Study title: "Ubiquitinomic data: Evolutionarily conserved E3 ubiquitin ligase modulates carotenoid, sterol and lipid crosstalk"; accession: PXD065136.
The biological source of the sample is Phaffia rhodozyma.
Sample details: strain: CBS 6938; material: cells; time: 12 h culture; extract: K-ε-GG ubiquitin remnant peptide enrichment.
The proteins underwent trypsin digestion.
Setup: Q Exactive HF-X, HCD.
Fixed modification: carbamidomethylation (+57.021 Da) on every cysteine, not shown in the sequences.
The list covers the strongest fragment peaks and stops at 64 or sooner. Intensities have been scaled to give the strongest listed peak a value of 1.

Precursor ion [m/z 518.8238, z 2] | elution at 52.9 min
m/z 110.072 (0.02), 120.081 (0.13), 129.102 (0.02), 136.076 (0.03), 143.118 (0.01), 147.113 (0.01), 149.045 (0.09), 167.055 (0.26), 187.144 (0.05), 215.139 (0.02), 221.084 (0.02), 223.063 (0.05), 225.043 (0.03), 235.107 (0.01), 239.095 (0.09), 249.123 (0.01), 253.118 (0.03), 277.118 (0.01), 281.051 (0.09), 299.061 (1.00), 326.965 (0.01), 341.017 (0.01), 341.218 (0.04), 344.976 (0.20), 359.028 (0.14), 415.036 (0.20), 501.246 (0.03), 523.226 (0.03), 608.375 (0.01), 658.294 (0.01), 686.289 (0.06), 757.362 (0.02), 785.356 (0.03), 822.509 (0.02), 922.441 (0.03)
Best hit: TLTIAPVPPK (prob. 0.90)
Modified residues: none | Formula: C49H85N11O13 | Calculated monoisotopic mass: 1035.6328 Da | Mass error: +0.2 ppm | Backbone bonds with an ion: 4 of 9 | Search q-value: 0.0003
Assignments:
- y1-H2O+, 129.102
- y1+, 147.113
- a2+, 187.144
- b2+, 215.139
- y3+, 341.218
- y6+, 608.375
- y8+, 822.509